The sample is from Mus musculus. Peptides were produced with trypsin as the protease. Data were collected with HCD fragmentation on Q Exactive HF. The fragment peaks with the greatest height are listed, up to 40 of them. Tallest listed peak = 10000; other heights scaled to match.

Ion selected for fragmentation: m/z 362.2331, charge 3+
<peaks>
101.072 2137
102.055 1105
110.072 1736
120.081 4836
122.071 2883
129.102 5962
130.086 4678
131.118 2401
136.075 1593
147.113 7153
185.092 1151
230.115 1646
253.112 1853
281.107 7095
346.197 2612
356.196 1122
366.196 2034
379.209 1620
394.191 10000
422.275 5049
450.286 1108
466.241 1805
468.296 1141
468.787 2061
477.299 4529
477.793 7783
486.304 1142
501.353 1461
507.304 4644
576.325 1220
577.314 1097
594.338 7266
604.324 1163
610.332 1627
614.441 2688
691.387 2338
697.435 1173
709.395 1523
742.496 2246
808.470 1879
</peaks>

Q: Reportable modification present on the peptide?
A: No.

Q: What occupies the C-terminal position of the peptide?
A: Lysine, symbol K.

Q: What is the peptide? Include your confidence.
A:
  IQTQIRVVK (99%)

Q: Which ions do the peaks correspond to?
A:
147.11: y1
501.35: y4
614.44: y5
742.50: y6
422.28: y7^2
486.30: y8^2
129.10: y1-18
130.09: y1-17
477.30: y8-18^2
477.79: y8-17^2
101.07: imm(Q)